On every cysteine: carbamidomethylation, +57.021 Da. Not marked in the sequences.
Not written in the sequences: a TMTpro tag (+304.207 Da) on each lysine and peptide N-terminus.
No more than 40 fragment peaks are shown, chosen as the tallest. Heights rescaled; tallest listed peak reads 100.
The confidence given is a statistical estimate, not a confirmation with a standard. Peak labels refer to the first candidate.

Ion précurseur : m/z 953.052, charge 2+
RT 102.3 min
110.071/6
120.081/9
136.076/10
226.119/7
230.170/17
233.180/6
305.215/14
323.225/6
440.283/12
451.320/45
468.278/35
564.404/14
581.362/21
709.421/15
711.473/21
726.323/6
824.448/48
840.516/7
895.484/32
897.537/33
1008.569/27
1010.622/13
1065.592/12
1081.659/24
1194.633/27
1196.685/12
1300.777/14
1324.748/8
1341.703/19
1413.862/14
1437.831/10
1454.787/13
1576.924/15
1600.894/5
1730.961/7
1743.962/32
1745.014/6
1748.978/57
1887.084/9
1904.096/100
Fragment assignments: F immonium at 120.08, Y immonium at 136.08, tag ion at 305.22, a(1) at 440.28, y(1) at 451.32, b(1) at 468.28, y(2) at 564.40, b(2) at 581.36, b(3) at 709.42, y(3) at 711.47, b(4) at 824.45, y(4) at 840.52, b(5) at 895.48, y(5) at 897.54, b(6) at 1008.57, y(6) at 1010.62, b(7) at 1065.59, y(7) at 1081.66, b(8) at 1194.63, y(8) at 1196.69, y(9) at 1324.75, b(9) at 1341.70, y(10) at 1437.83, b(10) at 1454.79
Candidate sequences:
  YLQDALGEFIK	near certain, 99%
Elemental formula: C77[13C]14H143N15[15N]4O24
Calculated monoisotopic mass: 1904.0904 Da
Measured neutral mass: 1904.089 Da
Stretches of unproven order: none

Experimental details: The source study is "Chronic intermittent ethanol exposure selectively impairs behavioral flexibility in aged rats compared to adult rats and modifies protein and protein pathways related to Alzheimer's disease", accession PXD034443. Derived from Rattus norvegicus. Recorded for this sample: material: hippocampus; time: young adult (8 weeks old at start); tmt mix: ethanol gavage and water gavage rats; fraction: 9. The proteins underwent trypsin digestion. Spectrometer: Q Exactive HF.